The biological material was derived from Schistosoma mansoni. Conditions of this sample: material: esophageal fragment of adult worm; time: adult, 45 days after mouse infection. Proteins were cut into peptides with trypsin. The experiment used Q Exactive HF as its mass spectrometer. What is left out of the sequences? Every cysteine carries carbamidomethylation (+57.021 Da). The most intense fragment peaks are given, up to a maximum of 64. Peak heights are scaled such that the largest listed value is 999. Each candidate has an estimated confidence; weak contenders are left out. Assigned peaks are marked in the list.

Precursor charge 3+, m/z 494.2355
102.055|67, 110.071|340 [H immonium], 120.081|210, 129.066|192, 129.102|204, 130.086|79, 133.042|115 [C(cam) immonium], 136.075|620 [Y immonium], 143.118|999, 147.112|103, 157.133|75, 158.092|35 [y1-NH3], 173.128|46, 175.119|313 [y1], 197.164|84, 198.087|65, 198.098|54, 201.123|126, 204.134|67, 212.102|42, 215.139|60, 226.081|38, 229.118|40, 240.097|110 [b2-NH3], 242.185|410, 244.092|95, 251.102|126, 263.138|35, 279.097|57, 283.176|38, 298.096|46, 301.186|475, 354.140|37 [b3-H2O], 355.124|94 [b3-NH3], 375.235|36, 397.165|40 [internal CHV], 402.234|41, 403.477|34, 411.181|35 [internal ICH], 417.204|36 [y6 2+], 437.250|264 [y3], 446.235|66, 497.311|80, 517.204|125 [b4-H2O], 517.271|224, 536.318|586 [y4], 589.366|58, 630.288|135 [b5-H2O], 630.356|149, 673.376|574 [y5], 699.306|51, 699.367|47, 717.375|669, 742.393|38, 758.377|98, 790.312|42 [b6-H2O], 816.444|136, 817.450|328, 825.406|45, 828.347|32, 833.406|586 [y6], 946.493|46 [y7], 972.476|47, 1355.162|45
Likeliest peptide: QQDYICHVYVR, probability 99%
Modifications: only the fixed ones; Mass error: -5.5 ppm; Bond coverage: 6 of 10; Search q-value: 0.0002; Protein's organism: Schistosoma mansoni; Measured neutral mass: 1479.685 Da; Order not shown by the fragments: Q1-Y4, Y9-V10